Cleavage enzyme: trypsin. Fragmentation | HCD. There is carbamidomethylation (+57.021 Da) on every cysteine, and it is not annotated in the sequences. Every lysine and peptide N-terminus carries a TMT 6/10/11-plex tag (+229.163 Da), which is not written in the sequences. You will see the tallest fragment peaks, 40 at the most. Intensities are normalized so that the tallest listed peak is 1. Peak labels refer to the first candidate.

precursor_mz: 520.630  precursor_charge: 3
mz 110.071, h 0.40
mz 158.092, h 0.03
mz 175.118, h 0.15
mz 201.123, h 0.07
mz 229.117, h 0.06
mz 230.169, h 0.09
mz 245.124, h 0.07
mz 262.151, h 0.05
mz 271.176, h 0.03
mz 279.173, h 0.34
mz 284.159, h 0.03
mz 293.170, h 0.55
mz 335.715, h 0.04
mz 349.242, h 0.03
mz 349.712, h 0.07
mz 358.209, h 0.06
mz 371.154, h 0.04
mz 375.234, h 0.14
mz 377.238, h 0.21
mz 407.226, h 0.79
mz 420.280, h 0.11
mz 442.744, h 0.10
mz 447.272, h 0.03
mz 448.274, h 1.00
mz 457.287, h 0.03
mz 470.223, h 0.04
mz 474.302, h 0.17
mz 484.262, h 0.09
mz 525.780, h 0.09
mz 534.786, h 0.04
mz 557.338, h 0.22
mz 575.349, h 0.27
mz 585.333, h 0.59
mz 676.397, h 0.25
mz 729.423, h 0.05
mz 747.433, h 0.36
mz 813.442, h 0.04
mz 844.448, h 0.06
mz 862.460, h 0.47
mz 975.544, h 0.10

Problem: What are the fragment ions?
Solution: y1+ +R at 175.12, y2+ +S at 262.15, y3+ +L at 375.23, y4+ +V at 474.30, y5+ +T at 575.35, y6+ +T at 676.40, y7+ +A at 747.43, y8+ +D at 862.46, y9+ +L at 975.54, b1+ +F at 377.24, b2+ +A at 448.27, b3+ +H at 585.33, b3++ at 293.17, b4++ +L at 349.71, b5+ +D at 813.44, b5++ at 407.23, b6++ +A at 442.74, y1-NH3+ at 158.09, y2-NH3+ at 245.12, y3-NH3+ at 358.21, y5-H2O++ at 279.17, y7-H2O+ at 729.42, y8-H2O+ at 844.45, b7-H2O++ at 484.26, b8-H2O++ at 534.79, a1+ at 349.24, a2+ at 420.28, a3+ at 557.34, internal TV at 201.12, internal LD at 229.12, imm H at 110.07, tag ion at 230.17

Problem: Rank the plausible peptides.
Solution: FAHLDATTVLSR
Match confidence: 0.99
Lower-ranked matches: n/a

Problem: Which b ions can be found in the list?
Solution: b1, b2, b3, b4, b5 and b6.

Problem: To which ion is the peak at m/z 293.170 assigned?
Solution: m/z 293.170 is due to b3++, that is, the first 3 residues (FAH), charge 2+.